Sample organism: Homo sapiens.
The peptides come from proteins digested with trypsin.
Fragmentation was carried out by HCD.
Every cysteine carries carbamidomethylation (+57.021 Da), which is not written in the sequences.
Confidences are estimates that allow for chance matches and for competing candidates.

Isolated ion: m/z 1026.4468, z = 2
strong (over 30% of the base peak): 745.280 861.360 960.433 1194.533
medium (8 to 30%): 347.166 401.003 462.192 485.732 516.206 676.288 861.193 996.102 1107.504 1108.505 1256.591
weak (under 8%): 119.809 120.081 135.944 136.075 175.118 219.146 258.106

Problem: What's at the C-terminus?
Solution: That is arginine (R).

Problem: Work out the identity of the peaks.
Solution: 175.12 y1+ +R, 347.17 y3+ +GD, 462.19 y4+ +D, 676.29 y6+ +DV, 861.36 y8+ +GQ, 960.43 y9+ +V, 1107.50 y10+ +F, 1194.53 y11+ +S, 516.21 b4+, 745.28 b6+ +ND, 258.11 internal EQ, 120.08 imm F, 1108.51 y10+ M+1

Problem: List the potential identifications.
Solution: (pyro)-QFEQNDLSFVGQDVDGDR (very high)

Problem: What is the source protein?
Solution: CTP synthase 2 (CTPS2, Q9NRF8), residues 491 to 508.

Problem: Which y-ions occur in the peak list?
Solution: y1, y3, y4, y6, y8, y9, y10 and y11.

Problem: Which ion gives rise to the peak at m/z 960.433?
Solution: The peak at m/z 960.433 is the ion y9+, which here means the last 9 residues (VGQDVDGDR), charge 1+.

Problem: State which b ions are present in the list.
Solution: b4 and b6.